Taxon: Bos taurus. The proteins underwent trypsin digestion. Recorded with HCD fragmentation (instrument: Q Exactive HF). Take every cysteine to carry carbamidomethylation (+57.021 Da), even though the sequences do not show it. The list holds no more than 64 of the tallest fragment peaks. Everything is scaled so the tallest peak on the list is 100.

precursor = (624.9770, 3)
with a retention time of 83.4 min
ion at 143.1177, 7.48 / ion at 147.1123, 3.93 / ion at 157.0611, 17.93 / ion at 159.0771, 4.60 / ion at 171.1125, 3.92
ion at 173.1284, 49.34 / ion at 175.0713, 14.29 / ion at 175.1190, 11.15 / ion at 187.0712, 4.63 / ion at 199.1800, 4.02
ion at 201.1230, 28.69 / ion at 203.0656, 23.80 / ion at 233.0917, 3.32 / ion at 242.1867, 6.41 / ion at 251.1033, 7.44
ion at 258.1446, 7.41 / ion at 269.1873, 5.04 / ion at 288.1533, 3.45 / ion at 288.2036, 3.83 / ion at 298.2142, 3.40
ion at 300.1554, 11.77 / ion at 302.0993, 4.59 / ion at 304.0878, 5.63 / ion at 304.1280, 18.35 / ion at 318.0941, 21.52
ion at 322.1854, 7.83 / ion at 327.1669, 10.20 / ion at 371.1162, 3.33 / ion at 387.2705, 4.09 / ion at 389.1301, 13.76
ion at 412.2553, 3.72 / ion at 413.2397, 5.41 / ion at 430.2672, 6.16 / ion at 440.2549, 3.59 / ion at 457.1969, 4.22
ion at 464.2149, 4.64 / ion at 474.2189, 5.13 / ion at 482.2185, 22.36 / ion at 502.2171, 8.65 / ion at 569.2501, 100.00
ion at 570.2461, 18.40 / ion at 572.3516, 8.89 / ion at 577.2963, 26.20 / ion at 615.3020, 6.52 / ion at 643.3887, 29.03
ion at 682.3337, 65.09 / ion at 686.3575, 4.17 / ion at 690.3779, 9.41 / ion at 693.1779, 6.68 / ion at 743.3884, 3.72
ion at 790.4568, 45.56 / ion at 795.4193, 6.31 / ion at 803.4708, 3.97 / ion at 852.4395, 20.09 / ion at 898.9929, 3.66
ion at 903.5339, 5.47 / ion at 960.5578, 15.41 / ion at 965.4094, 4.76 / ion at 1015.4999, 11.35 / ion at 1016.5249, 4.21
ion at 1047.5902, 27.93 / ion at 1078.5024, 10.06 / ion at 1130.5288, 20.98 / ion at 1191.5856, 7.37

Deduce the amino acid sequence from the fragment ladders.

The precursor has m/z 624.9770 and charge 3+, which gives a neutral mass of 1871.909 Da.

Stepping through the y ions from the C-terminus, beginning from water plus a proton (19.018):
y1 175.1190: +156.1012 = R
y2 322.1854: +147.0664 = F
y3 482.2185: +160.0331 = C(+57.02)
y4 569.2501: +87.0316 = S
y5 682.3337: +113.0836 = L/I
y6 795.4193: +113.0856 = L/I
y7 852.4395: +57.0202 = G
y8 1015.4999: +163.0604 = Y
y9 1130.5288: +115.0289 = a mass that would fit D
What remains between the final y ion and the whole peptide (MH+)? 742.39 = an unread stretch

b ions in order from the N-terminus, measured from a proton (1.007):
b2 203.0656: +202.0583 = possibly A + M, or D + S
b3 318.0941: +115.0285 = D
b4 389.1301: +71.0360 = A
b5 502.2171: +113.0870 = L/I
b6 615.3020: +113.0849 = L/I
b7 743.3884: +128.0864 = K
b 1078.5024: +335.1140 = an unread stretch
b 1191.5856: +113.0832 = L/I

Together the steps give (202.0583 Da)DALLK(115.0289 Da)YGLLSCFR, with each open stretch written as its mass. Each L may be isoleucine.

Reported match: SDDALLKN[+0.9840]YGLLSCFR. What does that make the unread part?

202.0583 = SD (calculated 202.059)
115.0289 = N[+0.9840] (calculated 115.027)
The peptide's calculated mass is 1871.909 Da.

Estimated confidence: confident
Ion assignments:
mz,ion
143.12,int(GL-CO)
159.08,int(DA-CO)
171.11,int(GL)
173.13,int(LS-CO)
175.07,a2
175.12,y1
187.07,int(DA)
201.12,int(LS)
203.07,b2
242.19,int(LK)
298.21,int(ALL)
300.16,int(DAL)
302.10,int(DDA)
318.09,b3
322.19,y2
371.12,b4-H2O
389.13,b4
413.24,int(DALL)
464.21,int(KN[+0.9840]YG)
474.22,a5
482.22,y3
502.22,b5
569.25,y4
615.30,b6
682.33,y5
686.36,y11²⁺
743.39,b7
795.42,y6
852.44,y7
1015.50,y8
1078.50,b10
1130.53,y9
1191.59,b11